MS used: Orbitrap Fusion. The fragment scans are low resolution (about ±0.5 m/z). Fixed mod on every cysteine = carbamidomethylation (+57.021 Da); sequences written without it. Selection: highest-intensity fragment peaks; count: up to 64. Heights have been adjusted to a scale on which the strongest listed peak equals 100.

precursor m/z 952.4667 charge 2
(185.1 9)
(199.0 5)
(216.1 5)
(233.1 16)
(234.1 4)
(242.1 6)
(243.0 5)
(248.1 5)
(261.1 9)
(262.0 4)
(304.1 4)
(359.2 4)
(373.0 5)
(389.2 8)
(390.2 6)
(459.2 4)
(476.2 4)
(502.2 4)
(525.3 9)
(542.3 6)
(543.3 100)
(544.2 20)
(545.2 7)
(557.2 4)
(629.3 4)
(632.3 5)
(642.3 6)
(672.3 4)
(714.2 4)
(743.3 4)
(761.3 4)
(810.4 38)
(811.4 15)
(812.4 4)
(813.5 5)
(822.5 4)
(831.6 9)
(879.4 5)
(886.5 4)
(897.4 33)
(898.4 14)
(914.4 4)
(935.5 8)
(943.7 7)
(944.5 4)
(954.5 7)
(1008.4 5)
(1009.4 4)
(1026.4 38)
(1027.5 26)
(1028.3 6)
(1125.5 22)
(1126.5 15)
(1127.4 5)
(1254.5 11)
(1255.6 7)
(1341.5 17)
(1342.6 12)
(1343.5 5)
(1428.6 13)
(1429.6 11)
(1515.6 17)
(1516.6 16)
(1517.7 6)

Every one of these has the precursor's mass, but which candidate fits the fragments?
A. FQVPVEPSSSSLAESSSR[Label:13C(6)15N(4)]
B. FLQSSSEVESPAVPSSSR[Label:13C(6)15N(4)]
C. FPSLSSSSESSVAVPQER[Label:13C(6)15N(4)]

B, that is, FLQSSSEVESPAVPSSSR[Label:13C(6)15N(4)].

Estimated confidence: confident, 99%
Labelled peaks: y1 = 185.1 | a2 = 233.1 | b2 = 261.1 | y3 = 359.2 | b3 = 389.2 | b4-NH3 = 459.2 | b4 = 476.2 | y5-H2O = 525.3 | y5 = 543.3 | y5+i = 544.2 | b6-H2O = 632.3 | y6 = 642.3 | b7-H2O = 761.3 | y8 = 810.4 | y8+i = 811.4 | y16^2 = 822.5 | y9-H2O = 879.4 | y9 = 897.4 | y9+i = 898.4 | y10-H2O = 1008.4 | y10 = 1026.4 | y10+i = 1027.5 | y11 = 1125.5 | y11+i = 1126.5 | y12 = 1254.5 | y12+i = 1255.6 | y13 = 1341.5 | y13+i = 1342.6 | y14 = 1428.6 | y14+i = 1429.6 | y15 = 1515.6 | y15+i = 1516.6